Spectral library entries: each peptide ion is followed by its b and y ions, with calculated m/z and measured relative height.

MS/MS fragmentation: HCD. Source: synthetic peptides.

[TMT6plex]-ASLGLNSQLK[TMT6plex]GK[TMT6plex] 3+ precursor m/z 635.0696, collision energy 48
388.239,1.00 <b2> / 558.345,0.93 <b4> / 301.207,0.83 <b1> / 433.297,0.67 <y2> / 501.323,0.38 <b3>
376.276,0.33 <y1> / 671.429,0.27 <b5> / 785.472,0.23 <b6> / 872.504,0.10 <b7> / 1000.562,0.10 <b8>
790.555,0.09 <y3> / 395.781,0.05 <y3²⁺> / 559.869,0.05 <y6²⁺> / 903.639,0.04 <y4> / 1113.646,0.03 <b9>
452.323,0.02 <y4²⁺> / 673.432,0.02 <y8²⁺>

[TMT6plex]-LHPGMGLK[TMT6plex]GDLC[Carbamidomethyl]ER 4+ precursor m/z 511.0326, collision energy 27
521.272,1.00 <y12³⁺> / 480.313,0.46 <b2> / 638.848,0.17 <y9²⁺> / 732.879,0.12 <y11²⁺> / 317.697,0.11 <b4²⁺>
704.368,0.11 <y10²⁺> / 343.254,0.08 <b1> / 553.795,0.08 <y7²⁺> / 488.951,0.04 <b10³⁺> / 577.276,0.04 <y4>
610.337,0.04 <y8²⁺> / 781.405,0.04 <y12²⁺> / 175.119,0.03 <y1> / 240.660,0.03 <b2²⁺> / 383.218,0.03 <b5²⁺>
431.602,0.03 <b8³⁺> / 411.728,0.02 <b6²⁺> / 749.325,0.02 <y6> / 468.270,0.01 <b7²⁺> / 623.004,0.01 <b13³⁺>

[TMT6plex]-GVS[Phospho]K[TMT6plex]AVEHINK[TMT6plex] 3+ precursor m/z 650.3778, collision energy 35
490.319,1.00 <y2> / 376.276,0.75 <y1> / 603.403,0.68 <y3> / 740.462,0.38 <y4> / 698.937,0.32 <y8²⁺>
370.734,0.27 <y4²⁺> / 869.504,0.26 <y5> / 287.192,0.20 <b1> / 386.260,0.20 <b2> / 605.336,0.18 <b7²⁺>
673.865,0.18 <b8²⁺> / 540.815,0.13 <b6²⁺> / 968.573,0.10 <y6> / 455.762,0.07 <b4²⁺> / 1039.610,0.07 <y7>

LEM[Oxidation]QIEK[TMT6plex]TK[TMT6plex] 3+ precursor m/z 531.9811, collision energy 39
482.316,1.00 <y4²⁺> / 538.858,0.65 <y5²⁺> / 602.887,0.52 <y6²⁺> / 417.794,0.34 <y3²⁺> / 477.323,0.17 <y2>
243.134,0.16 <b2> / 676.405,0.14 <y7²⁺> / 376.276,0.13 <y1> / 390.169,0.05 <b3> / 740.926,0.04 <y8²⁺>
518.228,0.03 <b4> / 963.624,0.02 <y4>